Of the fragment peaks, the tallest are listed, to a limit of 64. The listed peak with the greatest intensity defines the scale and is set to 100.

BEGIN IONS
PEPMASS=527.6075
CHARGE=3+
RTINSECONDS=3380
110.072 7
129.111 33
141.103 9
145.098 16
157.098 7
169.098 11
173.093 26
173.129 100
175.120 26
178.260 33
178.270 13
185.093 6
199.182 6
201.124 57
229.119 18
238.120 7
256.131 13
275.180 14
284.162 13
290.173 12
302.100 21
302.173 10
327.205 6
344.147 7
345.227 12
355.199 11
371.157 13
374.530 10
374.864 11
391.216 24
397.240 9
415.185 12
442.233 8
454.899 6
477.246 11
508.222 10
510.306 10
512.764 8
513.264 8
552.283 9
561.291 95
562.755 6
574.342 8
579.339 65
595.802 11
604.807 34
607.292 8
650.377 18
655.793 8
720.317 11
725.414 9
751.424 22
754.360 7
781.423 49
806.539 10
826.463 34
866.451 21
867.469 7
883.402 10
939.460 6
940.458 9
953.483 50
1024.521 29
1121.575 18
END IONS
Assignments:
m/z 175.120: y1
m/z 345.227: y3
m/z 579.339: y5
m/z 290.173: y5²⁺
m/z 650.377: y6
m/z 751.424: y7
m/z 866.451: y8
m/z 953.483: y9
m/z 477.246: y9²⁺
m/z 1024.521: y10
m/z 512.764: y10²⁺
m/z 1121.575: y11
m/z 561.291: y11²⁺
m/z 604.807: y12²⁺
m/z 201.124: b2
m/z 302.173: b3
m/z 552.283: y11-H2O²⁺
m/z 595.802: y12-H2O²⁺
m/z 284.162: b3-H2O
m/z 355.199: b4-H2O
m/z 442.233: b5-H2O
m/z 173.129: a2
m/z 141.103: int. PA-CO
m/z 145.098: int. TA-CO
m/z 157.098: int. SP-CO
m/z 169.098: int. PA
m/z 173.093: int. TA
m/z 185.093: int. SP
m/z 238.120: int. ASP-H2O
m/z 256.131: int. ASP
m/z 371.157: int. PASD
m/z 110.072: immonium H
m/z 513.264: y10²⁺+i
Top candidate: SLTASPASDTAPHGIR
How sure: 99%
Calculated monoisotopic mass: 1579.7954 Da; Protein match: sn-glycerol-3-phosphate-binding periplasmic protein UgpB (ugpBch2, Q2K4V1); Location: 383-398; Taxon: Rhizobium etli; Cleavage: one end was not made by the enzyme; Residues whose order the peaks leave open: S1-L2, P12-H13, G14-I15

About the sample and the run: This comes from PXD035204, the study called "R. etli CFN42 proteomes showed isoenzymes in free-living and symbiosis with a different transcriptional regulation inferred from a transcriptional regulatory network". The biological source of the sample is Rhizobium etli CFN 42. Conditions of this sample: strain: CFN42; material: bacteroids from root nodules; setting: symbiosis with Phaseolus vulgaris; time: 18 days post-inoculation. Proteins were subjected to digestion with trypsin. Data were collected with HCD fragmentation on LTQ.